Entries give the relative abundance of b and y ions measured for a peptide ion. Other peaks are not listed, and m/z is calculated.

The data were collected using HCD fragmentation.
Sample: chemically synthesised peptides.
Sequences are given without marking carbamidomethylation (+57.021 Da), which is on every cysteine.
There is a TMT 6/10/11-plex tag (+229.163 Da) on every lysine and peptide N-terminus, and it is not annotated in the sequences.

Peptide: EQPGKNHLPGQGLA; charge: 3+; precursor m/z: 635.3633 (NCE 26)
203.139 2 y2
359.213 2 b1
487.271 4 b2
499.805 2 b5²⁺
542.293 63 y6
556.827 5 b6²⁺
625.356 47 b7²⁺
655.377 6 y7
681.898 100 b8²⁺
709.409 1 y12²⁺
730.425 1 b9²⁺
758.935 1 b10²⁺
822.965 2 b11²⁺
851.475 2 b12²⁺

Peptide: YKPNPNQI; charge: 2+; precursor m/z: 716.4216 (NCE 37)
260.160 8 y2
374.203 3 y3
393.234 17 b1
471.256 24 y4
481.297 100 b4²⁺
529.824 18 b5²⁺
586.845 87 b6²⁺
650.874 50 b7²⁺
682.352 12 y6
750.491 35 b2
961.587 38 b4
1039.610 6 y7
1172.683 8 b6

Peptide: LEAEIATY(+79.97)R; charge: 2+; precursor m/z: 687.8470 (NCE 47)
175.119 91 y1
343.254 46 b1
418.149 17 y2
472.297 66 b2
519.196 12 y3
543.334 47 b3
590.233 16 y4
672.377 100 b4
703.317 16 y5
785.461 20 b5
832.360 2 y6
856.498 7 b6
903.397 8 y7
1032.440 2 y8
1200.575 3 b8

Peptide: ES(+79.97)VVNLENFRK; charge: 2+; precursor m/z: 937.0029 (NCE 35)
359.213 100 b1
376.276 85 y1
518.311 4 y6²⁺
526.211 13 b2
532.377 12 y2
575.333 13 y7²⁺
624.867 8 y8²⁺
674.401 20 y9²⁺
679.445 16 y3
724.348 10 b4
749.369 6 b10²⁺
793.488 49 y4
838.391 8 b5
922.531 21 y5
1035.615 20 y6
1080.518 4 b7
1149.658 38 y7
1248.726 42 y8
1347.795 31 y9

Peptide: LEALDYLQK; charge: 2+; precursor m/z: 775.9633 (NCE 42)
343.254 38 b1
376.276 37 y1
472.297 74 b2
504.334 30 y2
543.334 44 b3
617.418 17 y3
656.418 18 b4
771.445 100 b5
780.482 25 y4
895.509 10 y5
934.508 25 b6
1008.593 5 y6
1047.592 9 b7
1079.630 5 y7
1175.651 3 b8
1208.672 4 y8

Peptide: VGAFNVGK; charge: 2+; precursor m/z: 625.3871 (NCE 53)
329.239 65 b1
376.276 17 y1
386.260 100 b2
433.297 40 y2
457.297 64 b3
532.366 10 y3
604.366 18 b4
646.409 5 y4
718.409 19 b5
793.477 2 y5